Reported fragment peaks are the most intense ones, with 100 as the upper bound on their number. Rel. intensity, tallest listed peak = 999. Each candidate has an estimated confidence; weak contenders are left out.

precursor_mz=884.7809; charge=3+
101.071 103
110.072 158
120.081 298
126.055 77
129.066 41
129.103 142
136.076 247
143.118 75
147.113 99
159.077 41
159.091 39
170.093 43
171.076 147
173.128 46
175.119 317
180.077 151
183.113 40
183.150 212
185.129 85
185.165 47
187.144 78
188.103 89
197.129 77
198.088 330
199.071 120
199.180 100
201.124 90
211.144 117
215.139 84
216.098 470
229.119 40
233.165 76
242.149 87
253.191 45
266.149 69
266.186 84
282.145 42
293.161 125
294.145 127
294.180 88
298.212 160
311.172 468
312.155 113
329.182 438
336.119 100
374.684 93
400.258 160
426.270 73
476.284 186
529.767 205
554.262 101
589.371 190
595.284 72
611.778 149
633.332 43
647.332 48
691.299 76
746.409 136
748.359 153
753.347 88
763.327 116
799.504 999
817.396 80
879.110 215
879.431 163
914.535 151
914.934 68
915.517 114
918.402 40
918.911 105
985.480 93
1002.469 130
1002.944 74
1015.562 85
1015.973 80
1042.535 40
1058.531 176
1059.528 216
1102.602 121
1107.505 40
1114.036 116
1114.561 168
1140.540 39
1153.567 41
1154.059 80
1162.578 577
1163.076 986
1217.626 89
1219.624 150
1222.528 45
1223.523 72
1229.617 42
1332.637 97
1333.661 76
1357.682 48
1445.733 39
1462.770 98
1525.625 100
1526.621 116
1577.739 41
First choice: QSLPPVTTHN(deam)MIDDSTDPILSTIR (prob. 99%)
Elemental formula: C113H186N30O41S
Mass error: +3.6 ppm
Backbone bonds with an ion: 14 of 23
Source protein: Glycogen [starch] synthase, liver (GYS2, P54840)
Species: Homo sapiens
Precursor neutral mass: 2651.321 Da
Order not shown by the fragments: Q1-S2, P5-V6, H9-M11, I12-D13, P18-I19, S21-I23
Assignments: 175.12 (y1), 476.28 (y4), 589.37 (y5), 799.50 (y7), 400.26 (y7^2), 914.54 (y8), 1015.56 (y9), 1102.60 (y10), 1217.63 (y11), 1445.73 (y13), 914.93 (y16^2), 1015.97 (y18^2), 1114.04 (y20^2), 1162.58 (y21^2), 216.10 (b2), 329.18 (b3), 1153.57 (y21-H2O^2), 1154.06 (y21-NH3^2), 198.09 (b2-H2O), 199.07 (b2-NH3), 311.17 (b3-H2O), 312.16 (b3-NH3), 1058.53 (b10-H2O), 1059.53 (b10-NH3), 529.77 (b10-H2O^2), 595.28 (b11-H2O^2), 918.40 (b17-H2O^2), 918.91 (b17-NH3^2), 101.07 (a1), 188.10 (a2), 879.11 (precursor-NH3^3), 173.13 (internal-SL-CO), 183.11 (internal-SL-H2O), 183.15 (internal-LP-CO), 187.14 (internal-TI-CO), 197.13 (internal-PV), 201.12 (internal-SL), 211.14 (internal-LP), 215.14 (internal-TI), 229.12 (internal-ID), 294.18 (internal-PPV), 633.33 (internal-PPVTTH), 110.07 (immonium H), 1163.08 (y21^2 M+1)

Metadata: The sample originates from Homo sapiens. Sample details: method: Q Exactive, LC-MS/MS. Proteolytic enzyme: trypsin. MS2 fragmentation method: HCD.